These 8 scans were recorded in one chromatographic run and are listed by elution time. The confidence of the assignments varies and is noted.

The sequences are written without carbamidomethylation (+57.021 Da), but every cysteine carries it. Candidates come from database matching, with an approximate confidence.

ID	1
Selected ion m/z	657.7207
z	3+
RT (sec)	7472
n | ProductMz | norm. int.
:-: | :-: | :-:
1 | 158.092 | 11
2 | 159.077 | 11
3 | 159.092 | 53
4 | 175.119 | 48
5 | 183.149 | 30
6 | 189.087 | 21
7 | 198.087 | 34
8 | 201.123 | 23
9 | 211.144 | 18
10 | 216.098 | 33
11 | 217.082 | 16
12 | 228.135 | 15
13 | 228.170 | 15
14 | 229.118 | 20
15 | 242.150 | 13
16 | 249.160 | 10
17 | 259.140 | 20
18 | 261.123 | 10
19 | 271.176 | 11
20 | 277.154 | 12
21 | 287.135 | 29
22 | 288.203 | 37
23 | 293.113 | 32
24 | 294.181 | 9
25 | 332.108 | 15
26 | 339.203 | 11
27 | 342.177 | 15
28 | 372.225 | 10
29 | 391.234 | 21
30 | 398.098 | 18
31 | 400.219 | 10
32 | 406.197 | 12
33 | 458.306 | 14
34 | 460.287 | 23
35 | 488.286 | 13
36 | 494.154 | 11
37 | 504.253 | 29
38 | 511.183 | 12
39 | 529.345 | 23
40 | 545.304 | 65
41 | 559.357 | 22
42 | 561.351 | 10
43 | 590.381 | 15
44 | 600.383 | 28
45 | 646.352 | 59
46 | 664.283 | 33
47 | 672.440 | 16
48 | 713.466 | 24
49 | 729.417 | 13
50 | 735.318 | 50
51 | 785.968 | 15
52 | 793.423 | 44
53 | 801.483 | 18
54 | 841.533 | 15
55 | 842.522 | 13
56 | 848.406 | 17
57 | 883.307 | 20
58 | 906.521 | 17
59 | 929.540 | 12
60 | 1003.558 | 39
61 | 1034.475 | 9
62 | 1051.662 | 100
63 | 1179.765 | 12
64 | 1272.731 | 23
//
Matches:
  ASGALYEVKPIQLAAGLLR via the M+1 peak	99%
Mods: none
Chemical formula: C90H152N24O25
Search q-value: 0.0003
Neutral mass: 1970.140 Da (M+1 peak)
Labelled peaks: y1 175.119, y2 288.203, y4 458.306, y5 529.345, y6 600.383, y7 713.466, y8 841.533, y10 1051.662, y11 1179.765, y11(2+) 590.381, y14(2+) 785.968, b2 159.077, b3 216.098, b4 287.135, b5 400.219, y1-NH3 158.092, y2-NH3 271.176, b3-H2O 198.087, a4 259.140, a5 372.225, GAL internal 242.150, PIQ internal 339.203, LYE internal 406.197

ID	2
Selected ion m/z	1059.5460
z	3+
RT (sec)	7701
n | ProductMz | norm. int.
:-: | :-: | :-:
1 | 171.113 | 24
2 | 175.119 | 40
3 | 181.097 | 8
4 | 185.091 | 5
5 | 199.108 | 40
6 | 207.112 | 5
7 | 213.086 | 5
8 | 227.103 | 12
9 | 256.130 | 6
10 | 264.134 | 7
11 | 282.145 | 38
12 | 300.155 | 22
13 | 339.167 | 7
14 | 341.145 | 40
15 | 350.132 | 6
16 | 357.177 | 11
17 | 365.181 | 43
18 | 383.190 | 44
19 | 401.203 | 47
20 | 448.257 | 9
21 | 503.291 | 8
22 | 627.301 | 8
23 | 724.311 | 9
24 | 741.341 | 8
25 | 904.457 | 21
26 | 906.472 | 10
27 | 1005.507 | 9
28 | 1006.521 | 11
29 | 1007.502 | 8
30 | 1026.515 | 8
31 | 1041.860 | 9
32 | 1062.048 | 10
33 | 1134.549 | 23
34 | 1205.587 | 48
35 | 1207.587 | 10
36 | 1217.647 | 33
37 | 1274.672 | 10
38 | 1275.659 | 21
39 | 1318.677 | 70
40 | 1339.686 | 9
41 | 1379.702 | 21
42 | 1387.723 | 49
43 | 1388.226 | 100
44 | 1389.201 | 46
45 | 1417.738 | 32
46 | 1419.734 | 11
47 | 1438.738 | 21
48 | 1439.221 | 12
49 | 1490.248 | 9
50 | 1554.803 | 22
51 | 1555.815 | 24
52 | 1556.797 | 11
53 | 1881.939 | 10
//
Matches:
  TPTTPENPTLGALAGAQHVLAETGTGWSQIR via the M+2 peak	99%
Mods: none
Chemical formula: C138H220N40O46
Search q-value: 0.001
Neutral mass: 3175.616 Da (M+2 peak)
Labelled peaks: y1 175.119, y4 503.291, y8 904.457, y9 1005.507, y10 1134.549, y11 1205.587, y12 1318.677, y13 1417.738, y14 1554.803, y18 1881.939, y21(2+) 1062.048, y24(2+) 1217.647, y25(2+) 1274.672, y27(2+) 1387.723, b2 199.108, b3 300.155, b4 401.203, b6 627.301, b7 741.341, y6-NH3(2+) 365.181, b2-H2O 181.097, b3-H2O 282.145, b4-H2O 383.190, b7-NH3 724.311, b13-H2O 1275.659, a2 171.113, PE internal 227.103, PEN internal 341.145, y27(2+) M+1 1388.226, y14 M+1 1555.815

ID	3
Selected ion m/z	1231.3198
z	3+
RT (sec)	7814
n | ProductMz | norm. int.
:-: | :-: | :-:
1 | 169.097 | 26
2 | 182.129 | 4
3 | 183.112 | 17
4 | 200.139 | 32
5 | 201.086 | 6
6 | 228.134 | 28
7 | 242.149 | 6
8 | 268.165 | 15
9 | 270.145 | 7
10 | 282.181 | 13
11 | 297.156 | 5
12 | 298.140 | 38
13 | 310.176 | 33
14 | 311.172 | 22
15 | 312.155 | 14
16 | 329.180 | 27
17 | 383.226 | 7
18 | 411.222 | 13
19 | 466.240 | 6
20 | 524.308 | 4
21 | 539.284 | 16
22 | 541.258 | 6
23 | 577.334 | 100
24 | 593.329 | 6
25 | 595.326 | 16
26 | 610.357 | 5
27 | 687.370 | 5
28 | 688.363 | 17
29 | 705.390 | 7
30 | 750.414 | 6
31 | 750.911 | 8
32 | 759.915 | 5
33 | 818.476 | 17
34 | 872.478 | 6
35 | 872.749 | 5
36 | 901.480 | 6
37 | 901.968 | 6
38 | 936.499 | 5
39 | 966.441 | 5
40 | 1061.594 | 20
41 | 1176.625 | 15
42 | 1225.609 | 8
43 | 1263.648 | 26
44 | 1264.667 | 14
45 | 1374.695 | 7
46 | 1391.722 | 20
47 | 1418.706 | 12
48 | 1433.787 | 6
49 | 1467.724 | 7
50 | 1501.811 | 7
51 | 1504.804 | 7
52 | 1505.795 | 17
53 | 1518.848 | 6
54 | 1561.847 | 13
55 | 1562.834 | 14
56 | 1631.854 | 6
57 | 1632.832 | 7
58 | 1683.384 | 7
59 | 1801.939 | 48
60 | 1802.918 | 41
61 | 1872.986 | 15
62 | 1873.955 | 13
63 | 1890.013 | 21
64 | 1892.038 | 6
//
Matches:
  QVTPAIIETVTHQVMLQPAEIQSDGSVLQPAVYK via the M+1 peak	70%
  QVTPAIIETVTHQ[+0.9840]VMLQPAEIQSDGSVLQPAVYK	20%
A deamidated peptide is hard to tell from a heavier isotope of the unmodified one.
Neutral mass: 3690.938 Da (M+1 peak)
Labelled peaks (best match): y2 310.176, y5 577.334, y6 705.390, y7 818.476, y10 1061.594, y11 1176.625, y12 1263.648, y13 1391.722, y14 1504.804, y17 1801.939, y17(2+) 901.480, b2 228.134, b3 329.180, b6 610.357, b17 1890.013, y6-NH3 688.363, y13-NH3 1374.695, y13-H2O(2+) 687.370, b3-H2O 311.172, b3-NH3 312.155, b6-NH3 593.329, b9-NH3 936.499, b14-H2O(2+) 750.414, b14-NH3(2+) 750.911, b15-NH3 1631.854, b16-H2O(2+) 872.478, b17-NH3 1872.986, b31-H2O(2+) 1632.832, a2 200.139, PA internal 169.097, AE internal 201.086, LQ internal 242.149, PAV internal 268.165, TPA internal 270.145, PAI internal 282.181, QPA internal 297.156, PAE internal 298.140, TPAI internal 383.226, PAEI internal 411.222, VTHQ internal 466.240, PAIIE internal 524.308, PAEIQ internal 539.284, y14 M+1 1505.795

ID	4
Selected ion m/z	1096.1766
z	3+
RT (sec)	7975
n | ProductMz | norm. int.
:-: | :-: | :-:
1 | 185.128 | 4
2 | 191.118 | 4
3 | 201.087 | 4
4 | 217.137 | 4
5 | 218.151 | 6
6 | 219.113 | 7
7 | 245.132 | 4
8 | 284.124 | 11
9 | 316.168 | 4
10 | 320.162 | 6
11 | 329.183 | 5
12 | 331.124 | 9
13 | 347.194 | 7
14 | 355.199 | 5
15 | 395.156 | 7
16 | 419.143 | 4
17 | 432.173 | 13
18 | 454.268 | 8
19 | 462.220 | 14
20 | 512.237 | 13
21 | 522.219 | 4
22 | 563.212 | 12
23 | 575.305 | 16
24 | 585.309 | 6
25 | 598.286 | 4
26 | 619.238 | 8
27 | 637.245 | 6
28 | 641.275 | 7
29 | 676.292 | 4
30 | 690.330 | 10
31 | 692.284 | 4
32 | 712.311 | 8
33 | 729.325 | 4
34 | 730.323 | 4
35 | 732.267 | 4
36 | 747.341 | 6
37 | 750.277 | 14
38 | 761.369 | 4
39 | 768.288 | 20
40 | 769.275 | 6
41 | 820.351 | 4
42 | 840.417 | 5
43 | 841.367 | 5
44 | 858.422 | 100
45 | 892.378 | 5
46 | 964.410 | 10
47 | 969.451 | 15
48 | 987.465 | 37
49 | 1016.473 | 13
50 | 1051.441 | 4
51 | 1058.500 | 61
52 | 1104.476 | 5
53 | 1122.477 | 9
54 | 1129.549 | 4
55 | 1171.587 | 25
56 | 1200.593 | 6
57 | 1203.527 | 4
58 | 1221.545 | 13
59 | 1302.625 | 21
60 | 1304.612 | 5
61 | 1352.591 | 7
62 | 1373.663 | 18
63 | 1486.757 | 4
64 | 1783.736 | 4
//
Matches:
  FATSDDMPVSAVM[+15.9949]TTNDLAMLAEPADLDEAK via the M+1 peak	85%
  FATSDDMPVSAVM[+15.9949]TTN[+0.9840]DLAMLAEPADLDEAK	5%
A deamidated peptide is hard to tell from a heavier isotope of the unmodified one.
Mods: oxidation on M13
Chemical formula: C138H221N33O53S3
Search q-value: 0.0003
Neutral mass: 3285.508 Da (M+1 peak)
Labelled peaks (best match): y2 218.151, y3 347.194, y4 462.220, y5 575.305, y6 690.330, y7 761.369, y8 858.422, y9 987.465, y10 1058.500, y11 1171.587, y12 1302.625, y13 1373.663, y14 1486.757, b2 219.113, b3 320.162, b5 522.219, b6 637.245, b7 768.288, b9 964.410, b10 1051.441, b11 1122.477, b12 1221.545, y3-H2O 329.183, y8-H2O 840.417, y9-H2O 969.451, b6-H2O 619.238, b7-H2O 750.277, b11-H2O 1104.476, b12-H2O 1203.527, a2 191.118, LA internal 185.128, AE internal 201.087, ML-CO internal 217.137, ML internal 245.132, PAD internal 284.124, LAM internal 316.168, TND internal 331.124, PVSA internal 355.199, TSDD internal 419.143, TTND internal 432.173, PVSAV internal 454.268, PADLD internal 512.237, PADLDE internal 641.275

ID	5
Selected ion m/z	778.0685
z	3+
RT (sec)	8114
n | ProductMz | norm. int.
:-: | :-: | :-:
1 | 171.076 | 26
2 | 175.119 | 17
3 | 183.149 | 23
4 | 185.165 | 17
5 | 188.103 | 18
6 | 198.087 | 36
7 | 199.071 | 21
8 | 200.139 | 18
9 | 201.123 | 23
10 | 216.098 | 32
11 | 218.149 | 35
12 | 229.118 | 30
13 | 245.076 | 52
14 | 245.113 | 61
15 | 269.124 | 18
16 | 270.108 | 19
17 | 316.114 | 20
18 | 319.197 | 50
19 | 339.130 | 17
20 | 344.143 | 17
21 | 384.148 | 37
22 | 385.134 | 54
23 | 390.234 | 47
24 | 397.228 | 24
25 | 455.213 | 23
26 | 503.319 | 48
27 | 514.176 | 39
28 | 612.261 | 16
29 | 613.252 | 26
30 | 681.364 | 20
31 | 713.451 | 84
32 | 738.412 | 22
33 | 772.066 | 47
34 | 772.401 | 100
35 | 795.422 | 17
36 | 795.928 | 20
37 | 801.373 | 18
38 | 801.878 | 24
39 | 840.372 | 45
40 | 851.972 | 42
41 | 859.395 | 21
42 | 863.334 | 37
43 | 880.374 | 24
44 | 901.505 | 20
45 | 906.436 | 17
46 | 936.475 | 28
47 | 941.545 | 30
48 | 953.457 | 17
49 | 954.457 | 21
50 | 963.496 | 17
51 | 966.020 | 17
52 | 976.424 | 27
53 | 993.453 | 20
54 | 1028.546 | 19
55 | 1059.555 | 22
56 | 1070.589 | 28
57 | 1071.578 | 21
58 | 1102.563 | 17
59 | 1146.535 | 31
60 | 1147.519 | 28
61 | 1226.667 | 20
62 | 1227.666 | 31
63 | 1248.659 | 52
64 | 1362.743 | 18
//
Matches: unknown
Neutral mass: 2331.184 Da

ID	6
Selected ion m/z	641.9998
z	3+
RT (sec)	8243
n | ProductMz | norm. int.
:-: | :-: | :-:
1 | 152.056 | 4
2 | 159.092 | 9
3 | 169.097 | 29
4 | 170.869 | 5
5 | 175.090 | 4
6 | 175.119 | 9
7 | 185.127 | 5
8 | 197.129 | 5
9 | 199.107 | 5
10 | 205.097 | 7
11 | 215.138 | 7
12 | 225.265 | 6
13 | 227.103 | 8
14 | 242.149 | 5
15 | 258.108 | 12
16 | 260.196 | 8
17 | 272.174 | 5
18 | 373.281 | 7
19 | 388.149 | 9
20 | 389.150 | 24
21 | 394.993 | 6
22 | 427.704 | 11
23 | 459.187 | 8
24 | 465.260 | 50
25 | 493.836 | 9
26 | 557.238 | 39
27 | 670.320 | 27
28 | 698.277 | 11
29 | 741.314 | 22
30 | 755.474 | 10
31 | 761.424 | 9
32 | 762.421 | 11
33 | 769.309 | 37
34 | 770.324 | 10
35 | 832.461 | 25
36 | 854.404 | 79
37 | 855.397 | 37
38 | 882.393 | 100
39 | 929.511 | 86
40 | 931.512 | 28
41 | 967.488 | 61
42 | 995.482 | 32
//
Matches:
  FGLDGGEALIPAMEQIIK and a sodium ion in place of a proton (+21.982 Da), position not fixed by the fragments	90%
Neutral mass: 1922.978 Da
Labelled peaks: y2 260.196, y3 373.281, y6 761.424, y7 832.461, y8 929.511, y8(2+) 465.260, b2 205.097, b7 698.277, b8 769.309, b9 882.393, b10 995.482, a8 741.314, a9 854.404, a10 967.488, PA internal 169.097, AL internal 185.127, QI internal 242.149, EQ internal 258.108, MEQ internal 389.150, PAMEQ internal 557.238, PAMEQI internal 670.320

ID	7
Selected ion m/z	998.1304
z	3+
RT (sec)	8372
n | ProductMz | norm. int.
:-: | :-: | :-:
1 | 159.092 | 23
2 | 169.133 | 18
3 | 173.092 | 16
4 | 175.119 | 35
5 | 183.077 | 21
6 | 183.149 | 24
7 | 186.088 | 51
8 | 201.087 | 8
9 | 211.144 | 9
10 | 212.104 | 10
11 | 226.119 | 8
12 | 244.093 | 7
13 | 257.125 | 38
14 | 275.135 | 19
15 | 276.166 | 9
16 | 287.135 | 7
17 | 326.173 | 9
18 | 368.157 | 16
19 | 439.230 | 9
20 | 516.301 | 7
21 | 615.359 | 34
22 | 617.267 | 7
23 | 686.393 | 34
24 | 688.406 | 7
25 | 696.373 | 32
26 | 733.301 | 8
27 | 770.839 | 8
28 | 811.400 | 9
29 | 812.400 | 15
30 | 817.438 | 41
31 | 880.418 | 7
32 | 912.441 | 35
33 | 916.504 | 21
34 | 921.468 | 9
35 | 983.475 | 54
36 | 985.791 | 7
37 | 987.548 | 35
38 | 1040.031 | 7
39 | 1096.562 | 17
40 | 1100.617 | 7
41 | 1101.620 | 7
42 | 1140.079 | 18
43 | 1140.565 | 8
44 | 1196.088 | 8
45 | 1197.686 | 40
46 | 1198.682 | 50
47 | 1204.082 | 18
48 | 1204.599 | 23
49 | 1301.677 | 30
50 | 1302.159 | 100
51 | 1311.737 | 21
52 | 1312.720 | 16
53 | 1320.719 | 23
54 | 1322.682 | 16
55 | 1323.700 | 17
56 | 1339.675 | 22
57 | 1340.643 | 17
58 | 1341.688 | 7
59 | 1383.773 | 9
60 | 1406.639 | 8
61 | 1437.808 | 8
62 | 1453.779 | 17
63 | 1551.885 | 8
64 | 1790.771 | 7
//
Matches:
  LNMNDEM[+15.9949]STSITNAIDQLATDGSLYTR via the M+2 peak	45%
  LNM[+15.9949]NDEMSTSITNAIDQLATDGSLYTR via the M+2 peak	40%
  LNM[+15.9949]NDEMSTSITNAIDQ[+0.9840]LATDGSLYTR via the M+1 peak	5%
  other	10%
Neutral mass: 2991.369 Da (M+2 peak)
Labelled peaks (best match): y1 175.119, y2 276.166, y3 439.230, y6 696.373, y7 811.400, y8 912.441, y9 983.475, y10 1096.562, y12 1339.675, y7 M+1 812.400

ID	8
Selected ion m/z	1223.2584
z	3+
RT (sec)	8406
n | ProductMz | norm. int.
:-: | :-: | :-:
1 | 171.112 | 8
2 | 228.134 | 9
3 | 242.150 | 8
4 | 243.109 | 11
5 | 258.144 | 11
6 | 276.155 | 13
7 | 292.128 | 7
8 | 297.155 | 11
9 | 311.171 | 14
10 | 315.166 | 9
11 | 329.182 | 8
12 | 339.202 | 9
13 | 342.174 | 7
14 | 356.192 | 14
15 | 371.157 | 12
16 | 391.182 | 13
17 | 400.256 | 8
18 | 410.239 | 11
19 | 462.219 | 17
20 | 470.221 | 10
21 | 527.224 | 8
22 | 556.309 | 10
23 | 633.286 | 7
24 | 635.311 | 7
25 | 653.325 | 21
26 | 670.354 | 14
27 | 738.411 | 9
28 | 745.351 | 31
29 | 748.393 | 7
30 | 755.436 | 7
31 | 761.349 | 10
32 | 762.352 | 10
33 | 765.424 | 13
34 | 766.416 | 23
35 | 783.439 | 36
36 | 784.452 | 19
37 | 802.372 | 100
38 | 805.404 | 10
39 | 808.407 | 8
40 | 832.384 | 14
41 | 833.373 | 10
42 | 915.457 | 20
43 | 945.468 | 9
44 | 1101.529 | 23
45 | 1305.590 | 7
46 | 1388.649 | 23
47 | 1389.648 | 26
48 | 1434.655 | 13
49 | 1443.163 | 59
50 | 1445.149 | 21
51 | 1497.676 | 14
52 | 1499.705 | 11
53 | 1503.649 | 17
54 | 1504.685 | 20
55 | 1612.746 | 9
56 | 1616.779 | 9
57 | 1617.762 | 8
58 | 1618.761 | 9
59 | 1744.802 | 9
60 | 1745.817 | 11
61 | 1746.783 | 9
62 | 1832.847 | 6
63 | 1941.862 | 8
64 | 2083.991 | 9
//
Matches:
  LGASVQNIPGSEVYQALSSGAIDGTEWIGPWADEK + a sodium ion in place of a proton (+21.982 Da) (site open)	90%
Neutral mass: 3666.753 Da
Labelled peaks: y2 276.155, y3 391.182, y4 462.219, y6 745.351, y7 802.372, y8 915.457, y9 1101.529, y12 1388.649, y16 1744.802, y27(2+) 1443.163, y28(2+) 1499.705, b2 171.112, b3 242.150, b4 329.182, b6 556.309, b7 670.354, b8 783.439, y2-H2O 258.144, y27-NH3(2+) 1434.655, b4-H2O 311.171, b5-H2O 410.239, b7-NH3 653.325, b8-H2O 765.424, b8-NH3 766.416, a8 755.436, VQ internal 228.134, QN internal 243.109, YQ internal 292.128, SVQ-H2O internal 297.155, SVQ internal 315.166, VQN internal 342.174, QNI internal 356.192, y12 M+1 1389.648, y16 M+1 1745.817

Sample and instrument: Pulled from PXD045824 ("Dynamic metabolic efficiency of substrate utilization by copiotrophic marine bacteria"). Species listed for the study: Alteromonas macleodii and Ruegeria pomeroyi DSS-3. Protein cleavage by trypsin. The experiment used Orbitrap Fusion as its mass spectrometer.